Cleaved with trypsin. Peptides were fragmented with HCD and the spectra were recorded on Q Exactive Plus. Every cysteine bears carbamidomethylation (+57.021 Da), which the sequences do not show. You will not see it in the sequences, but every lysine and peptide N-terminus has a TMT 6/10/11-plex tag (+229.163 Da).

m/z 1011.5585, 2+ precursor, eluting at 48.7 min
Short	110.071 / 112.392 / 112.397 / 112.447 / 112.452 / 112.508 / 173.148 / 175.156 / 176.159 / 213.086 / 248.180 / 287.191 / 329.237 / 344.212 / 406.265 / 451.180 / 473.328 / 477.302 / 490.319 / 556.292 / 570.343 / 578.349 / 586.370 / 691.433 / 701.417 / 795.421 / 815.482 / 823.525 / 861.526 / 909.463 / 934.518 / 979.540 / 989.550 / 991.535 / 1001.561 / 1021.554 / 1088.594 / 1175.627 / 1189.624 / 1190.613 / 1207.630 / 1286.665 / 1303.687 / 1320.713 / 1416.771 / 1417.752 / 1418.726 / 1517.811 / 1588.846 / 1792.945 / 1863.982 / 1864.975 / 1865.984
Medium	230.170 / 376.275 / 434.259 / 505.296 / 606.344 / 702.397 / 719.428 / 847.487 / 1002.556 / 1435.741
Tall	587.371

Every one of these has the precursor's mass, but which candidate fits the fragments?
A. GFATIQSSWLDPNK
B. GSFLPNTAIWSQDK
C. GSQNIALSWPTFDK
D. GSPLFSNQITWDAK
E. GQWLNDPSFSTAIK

A, that is, GFATIQSSWLDPNK. The counts of b and y ions that match are 23 for A, 2 for B, 2 for C, 2 for D and 2 for E.

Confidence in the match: confident, 99%
What each peak is: 376.28 y1 | 490.32 y2 | 587.37 y3 | 702.40 y4 | 815.48 y5 | 1001.56 y6 | 1088.59 y7 | 1175.63 y8 | 1303.69 y9 | 1416.77 y10 | 1517.81 y11 | 1588.85 y12 | 287.19 b1 | 434.26 b2 | 505.30 b3 | 606.34 b4 | 719.43 b5 | 847.49 b6 | 934.52 b7 | 1021.55 b8 | 1207.63 b9 | 1320.71 b10 | 1435.74 b11 | 570.34 y3-NH3 | 1286.67 y9-NH3 | 701.42 b5-H2O | 1189.62 b9-H2O | 1190.61 b9-NH3 | 1418.73 b11-NH3 | 406.27 a2 | 477.30 a3 | 578.35 a4 | 691.43 a5 | 1002.56 prec-H2O²⁺ | 213.09 internal-DP | 230.17 tag ion